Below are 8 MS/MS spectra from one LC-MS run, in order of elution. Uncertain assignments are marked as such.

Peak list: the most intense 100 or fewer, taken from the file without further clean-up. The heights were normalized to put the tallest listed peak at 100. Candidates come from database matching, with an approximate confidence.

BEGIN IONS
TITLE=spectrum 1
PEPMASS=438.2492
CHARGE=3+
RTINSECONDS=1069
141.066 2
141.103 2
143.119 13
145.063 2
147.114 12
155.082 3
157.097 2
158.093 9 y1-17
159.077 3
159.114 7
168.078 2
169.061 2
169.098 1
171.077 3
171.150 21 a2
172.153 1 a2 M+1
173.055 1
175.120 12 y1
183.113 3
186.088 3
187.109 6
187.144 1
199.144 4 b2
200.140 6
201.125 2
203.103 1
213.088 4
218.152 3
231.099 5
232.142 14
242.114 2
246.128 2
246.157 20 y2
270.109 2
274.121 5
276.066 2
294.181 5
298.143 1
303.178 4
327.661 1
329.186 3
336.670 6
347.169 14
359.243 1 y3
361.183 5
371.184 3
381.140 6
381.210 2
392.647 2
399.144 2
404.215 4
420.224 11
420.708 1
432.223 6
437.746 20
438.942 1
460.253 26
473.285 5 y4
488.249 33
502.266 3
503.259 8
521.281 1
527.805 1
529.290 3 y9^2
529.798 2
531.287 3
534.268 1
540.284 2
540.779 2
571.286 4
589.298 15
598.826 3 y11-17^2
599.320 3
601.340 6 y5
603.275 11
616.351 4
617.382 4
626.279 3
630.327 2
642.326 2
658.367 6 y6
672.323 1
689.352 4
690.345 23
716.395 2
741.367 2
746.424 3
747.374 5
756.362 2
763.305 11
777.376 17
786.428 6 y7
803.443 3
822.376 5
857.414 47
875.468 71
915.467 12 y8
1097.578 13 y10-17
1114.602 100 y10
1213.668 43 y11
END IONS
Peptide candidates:
1. VVGK[Methyl]EQGQNLAR | probable, 90%
Modifications: methylation on K4 | Intensity explained: 33% | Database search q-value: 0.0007

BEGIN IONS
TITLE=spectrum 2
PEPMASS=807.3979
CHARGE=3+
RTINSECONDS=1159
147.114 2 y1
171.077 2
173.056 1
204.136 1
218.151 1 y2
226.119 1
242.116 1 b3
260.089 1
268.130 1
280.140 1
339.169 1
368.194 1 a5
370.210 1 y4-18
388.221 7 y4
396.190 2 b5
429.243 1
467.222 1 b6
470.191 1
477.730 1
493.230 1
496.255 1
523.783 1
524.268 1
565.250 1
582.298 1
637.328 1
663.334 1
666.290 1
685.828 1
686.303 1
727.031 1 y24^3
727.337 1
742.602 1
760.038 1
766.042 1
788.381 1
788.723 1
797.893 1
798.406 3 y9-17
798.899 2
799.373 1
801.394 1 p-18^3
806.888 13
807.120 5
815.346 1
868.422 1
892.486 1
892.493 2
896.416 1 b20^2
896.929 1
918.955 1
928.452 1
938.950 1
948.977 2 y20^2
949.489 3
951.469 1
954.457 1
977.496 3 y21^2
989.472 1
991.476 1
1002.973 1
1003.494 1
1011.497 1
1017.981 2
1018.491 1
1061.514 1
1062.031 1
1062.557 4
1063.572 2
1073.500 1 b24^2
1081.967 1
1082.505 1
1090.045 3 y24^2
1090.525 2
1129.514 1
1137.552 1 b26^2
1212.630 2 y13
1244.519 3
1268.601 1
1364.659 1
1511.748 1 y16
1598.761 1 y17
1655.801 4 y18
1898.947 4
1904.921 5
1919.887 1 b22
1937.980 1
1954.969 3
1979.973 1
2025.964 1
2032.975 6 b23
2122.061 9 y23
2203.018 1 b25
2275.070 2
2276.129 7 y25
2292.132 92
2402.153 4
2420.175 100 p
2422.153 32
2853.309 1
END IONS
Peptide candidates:
1. GSPGPAGP[Oxidation]KGSP[Oxidation]GEAGRP[Oxidation]GEAGLP[Oxidation]GAK | likely, 75%

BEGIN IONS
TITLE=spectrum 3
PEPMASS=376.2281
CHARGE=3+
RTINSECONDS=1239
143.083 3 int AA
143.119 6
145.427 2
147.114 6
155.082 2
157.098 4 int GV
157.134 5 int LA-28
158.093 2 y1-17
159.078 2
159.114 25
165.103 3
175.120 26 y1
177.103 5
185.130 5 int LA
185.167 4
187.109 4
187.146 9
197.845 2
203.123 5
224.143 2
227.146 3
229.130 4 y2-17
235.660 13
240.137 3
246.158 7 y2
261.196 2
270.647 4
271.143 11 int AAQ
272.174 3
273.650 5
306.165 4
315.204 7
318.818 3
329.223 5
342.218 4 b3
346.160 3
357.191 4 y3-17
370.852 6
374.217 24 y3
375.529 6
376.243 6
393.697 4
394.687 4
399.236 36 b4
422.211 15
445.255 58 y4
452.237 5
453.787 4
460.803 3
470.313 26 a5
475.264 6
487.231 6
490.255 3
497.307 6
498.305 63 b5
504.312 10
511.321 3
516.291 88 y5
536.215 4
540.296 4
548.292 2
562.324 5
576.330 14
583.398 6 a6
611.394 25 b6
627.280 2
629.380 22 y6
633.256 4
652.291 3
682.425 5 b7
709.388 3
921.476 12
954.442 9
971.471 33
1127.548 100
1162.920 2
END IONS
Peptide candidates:
1. K[Methyl]AQGVLAAQAR | probable, 90%
Modifications: methylation on K1 | Intensity explained: 50% | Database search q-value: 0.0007 | From protein: Laminin subunit beta-2 (LAMB2, P55268)

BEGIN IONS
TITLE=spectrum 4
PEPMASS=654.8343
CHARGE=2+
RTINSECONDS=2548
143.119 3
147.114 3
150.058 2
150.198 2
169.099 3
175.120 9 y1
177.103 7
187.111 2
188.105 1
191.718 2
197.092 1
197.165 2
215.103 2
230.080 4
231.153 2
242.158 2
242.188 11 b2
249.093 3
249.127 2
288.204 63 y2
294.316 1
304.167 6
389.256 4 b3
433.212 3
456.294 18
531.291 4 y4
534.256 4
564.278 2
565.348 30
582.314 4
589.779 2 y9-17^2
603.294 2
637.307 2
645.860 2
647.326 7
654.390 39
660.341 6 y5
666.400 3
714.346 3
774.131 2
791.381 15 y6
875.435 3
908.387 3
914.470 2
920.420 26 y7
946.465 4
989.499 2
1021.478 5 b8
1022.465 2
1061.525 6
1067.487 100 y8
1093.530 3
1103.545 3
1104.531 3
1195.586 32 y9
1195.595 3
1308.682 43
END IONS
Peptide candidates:
1. IKFEMEQN[Deamidated]LR | confident, 99%
Modifications: deamidation on N8 | Intensity explained: 53% | From protein: Keratin, type I cytoskeletal 9 (KRT9, P35527)

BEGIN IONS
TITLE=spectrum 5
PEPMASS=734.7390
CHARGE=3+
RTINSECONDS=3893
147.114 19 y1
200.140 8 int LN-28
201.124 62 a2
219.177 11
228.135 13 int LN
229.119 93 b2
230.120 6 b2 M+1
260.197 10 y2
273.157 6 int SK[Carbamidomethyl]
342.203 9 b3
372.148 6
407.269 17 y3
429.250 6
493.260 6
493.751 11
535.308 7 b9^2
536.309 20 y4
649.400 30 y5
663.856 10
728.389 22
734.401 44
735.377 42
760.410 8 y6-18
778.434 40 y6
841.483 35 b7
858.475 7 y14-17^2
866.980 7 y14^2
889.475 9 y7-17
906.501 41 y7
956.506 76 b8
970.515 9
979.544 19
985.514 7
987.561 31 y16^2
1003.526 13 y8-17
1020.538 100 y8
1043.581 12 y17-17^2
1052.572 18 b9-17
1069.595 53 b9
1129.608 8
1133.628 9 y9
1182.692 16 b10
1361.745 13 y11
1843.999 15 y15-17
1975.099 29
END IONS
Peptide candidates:
1. VELQSK[Carbamidomethyl]VDLLNQEIEFLK | likely, 70%

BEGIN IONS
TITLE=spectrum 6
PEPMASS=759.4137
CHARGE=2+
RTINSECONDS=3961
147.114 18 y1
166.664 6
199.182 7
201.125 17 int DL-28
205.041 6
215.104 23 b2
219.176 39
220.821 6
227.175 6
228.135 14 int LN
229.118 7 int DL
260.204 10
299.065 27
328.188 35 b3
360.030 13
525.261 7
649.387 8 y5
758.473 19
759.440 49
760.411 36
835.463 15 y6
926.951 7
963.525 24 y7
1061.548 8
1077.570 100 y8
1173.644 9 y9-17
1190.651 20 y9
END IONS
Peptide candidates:
1. VDLLNQE[Carbamidomethyl]IEFLK | possible, 60%
2. VDLLNQEIE[Carbamidomethyl]FLK | unlikely, 10%
Same sequence; the site is what is uncertain.

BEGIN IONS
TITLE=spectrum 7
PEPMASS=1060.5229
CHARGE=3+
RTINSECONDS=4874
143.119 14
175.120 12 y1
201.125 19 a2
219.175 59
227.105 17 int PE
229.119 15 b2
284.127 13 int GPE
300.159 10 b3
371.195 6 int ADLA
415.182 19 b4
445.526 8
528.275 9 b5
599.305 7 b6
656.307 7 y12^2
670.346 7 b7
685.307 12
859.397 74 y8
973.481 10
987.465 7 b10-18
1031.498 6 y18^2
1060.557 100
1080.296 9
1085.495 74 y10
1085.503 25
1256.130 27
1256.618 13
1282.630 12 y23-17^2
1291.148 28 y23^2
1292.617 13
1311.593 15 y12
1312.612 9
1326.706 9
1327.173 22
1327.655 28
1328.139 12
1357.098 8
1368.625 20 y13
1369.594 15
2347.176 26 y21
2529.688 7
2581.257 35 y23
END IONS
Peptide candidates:
1. DLADLAAYTALK[Methyl]FYLQGPEPEPGQGTEDR | unlikely, 35%

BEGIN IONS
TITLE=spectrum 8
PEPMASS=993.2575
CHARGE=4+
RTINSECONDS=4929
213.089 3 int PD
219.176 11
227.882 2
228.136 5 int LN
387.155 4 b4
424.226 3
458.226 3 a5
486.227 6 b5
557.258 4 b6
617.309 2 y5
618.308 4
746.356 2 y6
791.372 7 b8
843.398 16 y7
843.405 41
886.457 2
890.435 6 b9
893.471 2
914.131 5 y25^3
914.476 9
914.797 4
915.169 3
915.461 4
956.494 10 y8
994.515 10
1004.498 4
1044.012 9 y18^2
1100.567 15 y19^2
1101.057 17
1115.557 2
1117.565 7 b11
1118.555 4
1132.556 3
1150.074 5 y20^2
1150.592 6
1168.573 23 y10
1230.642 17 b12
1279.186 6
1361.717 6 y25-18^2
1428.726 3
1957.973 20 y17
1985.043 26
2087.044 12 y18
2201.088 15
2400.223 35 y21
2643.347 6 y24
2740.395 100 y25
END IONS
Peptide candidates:
1. VDDGVASFVLNLPSGVTVLEFNVK[Methyl]TDAPDLPEENQAR | likely, 65%
2. VDDGVASFVLNLPSGVTVLEFNVKTD[Methyl]APDLPEENQAR | unlikely, 10%
Same sequence; the site is what is uncertain.

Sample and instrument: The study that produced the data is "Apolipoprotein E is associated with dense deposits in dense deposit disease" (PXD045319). The sample was prepared from Homo sapiens. The peptides result from digestion with trypsin.